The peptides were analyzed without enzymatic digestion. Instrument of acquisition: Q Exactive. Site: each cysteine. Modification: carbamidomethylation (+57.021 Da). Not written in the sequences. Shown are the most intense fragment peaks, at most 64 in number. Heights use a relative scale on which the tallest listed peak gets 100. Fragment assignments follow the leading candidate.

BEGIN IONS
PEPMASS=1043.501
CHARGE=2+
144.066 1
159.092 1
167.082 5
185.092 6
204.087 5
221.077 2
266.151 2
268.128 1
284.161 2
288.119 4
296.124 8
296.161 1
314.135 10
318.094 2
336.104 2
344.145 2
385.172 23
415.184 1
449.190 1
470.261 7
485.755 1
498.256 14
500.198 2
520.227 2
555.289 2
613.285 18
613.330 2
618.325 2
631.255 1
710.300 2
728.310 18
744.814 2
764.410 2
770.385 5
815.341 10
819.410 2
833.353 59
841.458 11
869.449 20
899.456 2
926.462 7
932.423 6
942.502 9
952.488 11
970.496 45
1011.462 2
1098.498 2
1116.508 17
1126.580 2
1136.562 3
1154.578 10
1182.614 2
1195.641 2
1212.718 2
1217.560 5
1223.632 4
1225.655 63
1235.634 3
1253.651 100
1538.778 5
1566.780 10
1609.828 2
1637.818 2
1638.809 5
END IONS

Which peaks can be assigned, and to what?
{"b12": 1253.651, "a12": 1225.655, "y8": 833.353, "b9": 970.496, "PSEA internal": 385.172, "b8": 869.449, "PSEALD internal": 613.285, "y11": 1116.508, "PSEAL internal": 498.256, "b9-18": 952.488, "a8": 841.458, "PSE internal": 314.135, "b15": 1566.780, "y8-18": 815.341, "b11": 1154.578, "a9": 942.502, "PSE-18 internal": 296.124, "y9": 932.423, "PS internal": 185.092, "PS-18 internal": 167.082, "y12": 1217.560, "b7": 770.385, "a15": 1538.778, "SEA internal": 288.119, "b12-18": 1235.634, "b11-18": 1136.562, "b16": 1637.818, "b12-18^2+": 618.325, "y5": 520.227, "PSV internal": 284.161, "a11": 1126.580, "PSV-18 internal": 266.151, "LDD internal": 344.145, "a16": 1609.828, "y11-18": 1098.498, "b5": 555.289, "y2": 221.077, "y3-18": 318.094, "y3": 336.104, "b16^2+": 819.410, "y6-18": 631.255, "ALDD internal": 415.184, "y4": 449.190}

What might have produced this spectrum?
APETRSQVTPSVPSEALDDS
Estimated confidence: secure, 99%